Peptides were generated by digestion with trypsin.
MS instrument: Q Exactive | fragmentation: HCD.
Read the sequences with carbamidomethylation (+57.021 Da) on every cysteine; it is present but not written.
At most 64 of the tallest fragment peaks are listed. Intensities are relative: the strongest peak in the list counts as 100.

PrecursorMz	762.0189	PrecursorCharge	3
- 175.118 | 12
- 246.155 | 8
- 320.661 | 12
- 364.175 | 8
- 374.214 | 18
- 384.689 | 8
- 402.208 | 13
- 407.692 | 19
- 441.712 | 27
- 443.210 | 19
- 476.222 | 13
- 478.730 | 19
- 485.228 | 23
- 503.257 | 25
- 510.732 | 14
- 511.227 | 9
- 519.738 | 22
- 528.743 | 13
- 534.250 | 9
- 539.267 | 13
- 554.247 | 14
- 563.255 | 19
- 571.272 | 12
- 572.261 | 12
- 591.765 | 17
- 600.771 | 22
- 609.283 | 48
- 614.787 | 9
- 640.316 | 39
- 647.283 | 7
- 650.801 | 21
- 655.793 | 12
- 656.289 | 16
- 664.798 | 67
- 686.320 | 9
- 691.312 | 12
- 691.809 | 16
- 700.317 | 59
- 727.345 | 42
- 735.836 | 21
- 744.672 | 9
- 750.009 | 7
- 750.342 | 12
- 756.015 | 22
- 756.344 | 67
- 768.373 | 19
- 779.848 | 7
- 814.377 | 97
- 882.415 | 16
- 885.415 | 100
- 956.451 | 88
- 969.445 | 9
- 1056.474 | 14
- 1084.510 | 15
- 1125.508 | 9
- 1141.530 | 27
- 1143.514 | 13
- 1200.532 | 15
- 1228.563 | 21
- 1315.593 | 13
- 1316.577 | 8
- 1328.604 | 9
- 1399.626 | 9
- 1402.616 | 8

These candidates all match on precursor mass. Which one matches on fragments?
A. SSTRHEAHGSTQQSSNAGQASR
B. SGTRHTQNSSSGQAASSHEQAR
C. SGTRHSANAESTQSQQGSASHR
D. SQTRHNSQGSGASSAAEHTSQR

B. Count of matched b and y ions: 1 for A, 39 for B, 6 for C and 1 for D.

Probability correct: 99%
Fragment ions: 175.118 is y1, 246.155 is y2, 320.661 is b6 2+, 364.175 is y6 2+, 374.214 is y3, 384.689 is b7 2+, 402.208 is b4, 407.692 is y7 2+, 441.712 is b8 2+, 443.210 is y8 2+, 476.222 is b9-H2O 2+, 478.730 is y9 2+, 485.228 is b9 2+, 503.257 is y4, 519.738 is b10-H2O 2+, 528.743 is b10 2+, 534.250 is y10-NH3 2+, 539.267 is b5, 563.255 is b11-H2O 2+, 571.272 is y11 2+, 572.261 is b11 2+, 591.765 is b12-H2O 2+, 600.771 is b12 2+, 614.787 is y12 2+, 640.316 is b6, 655.793 is b13-H2O 2+, 656.289 is b13-NH3 2+, 664.798 is b13 2+, 691.312 is b14-H2O 2+, 691.809 is b14-NH3 2+, 700.317 is b14 2+, 727.345 is y6, 735.836 is b15 2+, 756.015 is parent-H2O 3+, 756.344 is parent-NH3 3+, 768.373 is b7, 814.377 is y7, 882.415 is b8, 885.415 is y8, 956.451 is y9, 969.445 is b9, 1056.474 is b10, 1084.510 is y10, 1125.508 is b11-H2O, 1141.530 is y11, 1143.514 is b11, 1200.532 is b12, 1228.563 is y12, 1315.593 is y13, 1399.626 is b14, 1402.616 is y14